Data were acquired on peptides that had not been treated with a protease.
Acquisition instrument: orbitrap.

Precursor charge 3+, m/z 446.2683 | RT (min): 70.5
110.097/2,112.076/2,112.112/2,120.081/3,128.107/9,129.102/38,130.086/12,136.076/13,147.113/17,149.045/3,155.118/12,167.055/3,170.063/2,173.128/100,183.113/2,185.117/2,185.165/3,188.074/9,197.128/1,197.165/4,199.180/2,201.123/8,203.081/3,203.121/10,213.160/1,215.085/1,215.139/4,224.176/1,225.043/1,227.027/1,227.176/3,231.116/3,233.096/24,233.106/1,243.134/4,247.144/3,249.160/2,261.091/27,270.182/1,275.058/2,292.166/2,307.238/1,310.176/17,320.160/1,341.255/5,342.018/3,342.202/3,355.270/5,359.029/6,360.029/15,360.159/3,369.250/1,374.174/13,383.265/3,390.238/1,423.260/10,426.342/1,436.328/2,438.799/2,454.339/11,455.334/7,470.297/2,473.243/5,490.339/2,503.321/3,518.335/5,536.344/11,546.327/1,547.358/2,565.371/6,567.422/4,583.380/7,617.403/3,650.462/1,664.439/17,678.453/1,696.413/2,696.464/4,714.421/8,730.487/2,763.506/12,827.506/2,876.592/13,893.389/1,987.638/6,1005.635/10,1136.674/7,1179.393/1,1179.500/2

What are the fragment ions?
147.113 → y1
310.176 → y2
423.260 → y3
536.344 → y4
664.439 → y5
763.506 → y6
876.592 → y7
438.799 → y7²⁺
1005.635 → y8
503.321 → y8²⁺
1136.674 → y9
201.123 → b2
129.102 → y1-H2O
130.086 → y1-NH3
292.166 → y2-H2O
518.335 → y4-H2O
183.113 → b2-H2O
173.128 → a2
185.165 → internal-LV-CO
199.180 → internal-II-CO
203.121 → internal-VM-CO
213.160 → internal-LV
215.139 → internal-EL-CO
227.176 → internal-II
231.116 → internal-VM
233.096 → internal-ME-CO
243.134 → internal-EL
261.091 → internal-ME
341.255 → internal-LVK
342.202 → internal-ELV
355.270 → internal-KII
360.159 → internal-VME
374.174 → internal-MEL
390.238 → internal-IIY
454.339 → internal-LVKI
470.297 → internal-ELVK
473.243 → internal-VMEL
136.076 → immonium Y

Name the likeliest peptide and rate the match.
TVMELVKIIYK
Confidence: 0.99

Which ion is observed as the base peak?
Identity of m/z 173.128: a2 - the first 2 residues (TV), charge 1+, minus CO.

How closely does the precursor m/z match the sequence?
The m/z calculates to 446.2685, so the error is -0.4 ppm.

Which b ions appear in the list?
b2.

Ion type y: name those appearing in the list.
y1, y2, y3, y4, y5, y6, y7, y8 and y9.